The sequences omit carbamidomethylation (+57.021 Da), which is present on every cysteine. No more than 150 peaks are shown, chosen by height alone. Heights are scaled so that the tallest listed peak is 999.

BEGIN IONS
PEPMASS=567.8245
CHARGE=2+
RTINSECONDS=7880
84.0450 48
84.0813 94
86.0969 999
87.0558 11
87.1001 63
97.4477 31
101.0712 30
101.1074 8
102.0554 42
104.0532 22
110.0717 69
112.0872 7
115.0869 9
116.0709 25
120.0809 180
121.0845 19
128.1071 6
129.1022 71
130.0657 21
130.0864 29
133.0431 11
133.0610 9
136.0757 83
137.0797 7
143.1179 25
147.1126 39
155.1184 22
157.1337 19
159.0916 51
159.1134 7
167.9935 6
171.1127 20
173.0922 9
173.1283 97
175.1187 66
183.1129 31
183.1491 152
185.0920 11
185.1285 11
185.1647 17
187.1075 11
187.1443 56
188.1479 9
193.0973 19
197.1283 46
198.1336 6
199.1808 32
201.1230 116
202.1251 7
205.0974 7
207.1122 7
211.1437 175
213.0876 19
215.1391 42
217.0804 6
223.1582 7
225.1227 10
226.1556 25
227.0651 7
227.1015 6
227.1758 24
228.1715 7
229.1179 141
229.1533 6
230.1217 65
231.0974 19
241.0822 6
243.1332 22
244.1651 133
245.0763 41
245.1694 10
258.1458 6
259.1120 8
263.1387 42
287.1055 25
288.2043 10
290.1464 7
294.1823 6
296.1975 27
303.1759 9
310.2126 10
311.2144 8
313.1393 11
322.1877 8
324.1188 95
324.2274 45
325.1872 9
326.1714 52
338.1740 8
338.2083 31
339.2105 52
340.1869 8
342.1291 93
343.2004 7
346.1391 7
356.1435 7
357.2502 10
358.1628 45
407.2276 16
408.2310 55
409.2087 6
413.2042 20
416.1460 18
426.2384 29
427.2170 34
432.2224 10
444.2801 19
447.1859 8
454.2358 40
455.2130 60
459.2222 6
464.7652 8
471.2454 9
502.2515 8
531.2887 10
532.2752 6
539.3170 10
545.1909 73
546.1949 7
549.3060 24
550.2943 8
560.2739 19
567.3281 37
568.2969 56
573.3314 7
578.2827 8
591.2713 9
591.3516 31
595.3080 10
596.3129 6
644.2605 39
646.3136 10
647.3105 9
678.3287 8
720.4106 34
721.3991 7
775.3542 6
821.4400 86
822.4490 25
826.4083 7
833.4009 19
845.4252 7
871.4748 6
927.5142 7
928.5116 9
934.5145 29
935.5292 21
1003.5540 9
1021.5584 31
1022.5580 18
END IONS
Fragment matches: Imm-L/I (86.0969); Imm-F (120.0809); int. LP (211.1437); int. LP-CO (183.1491); y2+ (244.1651); b2+ (201.1230); a2+ (173.1283); Imm-K-NH3 (84.0813); y7+ (821.4400); y1-H2O+ (129.1022); Imm-L/I isotope (87.1001); int. LT-CO (187.1443); Imm-E-H2O (84.0450); int. LT-H2O (197.1283); Imm-E (102.0554); int. LT (215.1391); y1+ (147.1126); y9+ (1021.5584); y5+ (591.3516); b2-H2O+ (183.1129); y1-NH3+ (130.0864); y8+ (934.5145); b3-H2O+ (296.1975); y7+ isotope (822.4490); y2-H2O+ (226.1556); y4+ (444.2801); Imm-F isotope (121.0845); int. TE-H2O (213.0876); int. TE (231.0974); y9+ isotope (1022.5580); y2+ isotope (245.1694); y3+ (357.2502); y9-H2O+ (1003.5540); int. LT-CO isotope (188.1479); Imm-K (101.1074); b2+ isotope (202.1251); y5-H2O+ (573.3314); int. LT-H2O isotope (198.1336)
Leading candidate: LSLTEFSLPK, confident
PTMs: none
Elemental formula: C53H87N11O16
Intensity explained: 54%
Cleavages seen: 8 of 9
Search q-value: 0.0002
Protein match: Neurofibromin (Nf1, Q04690)
Observed mass: 1133.634 Da
Residues the ladder does not order: T4-E5

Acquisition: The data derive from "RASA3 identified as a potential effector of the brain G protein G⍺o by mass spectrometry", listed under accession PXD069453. Source organism: Mus musculus. Sample conditions: material: whole brain lysate immunoprecipitate; treatment: anti-Gαo IP, GDP; dose: 100 µM nucleotide; extract: gel plug in-gel tryptic digest. Proteins were digested with trypsin. The mass spectrometer used was Q Exactive Plus, with HCD as the fragmentation method.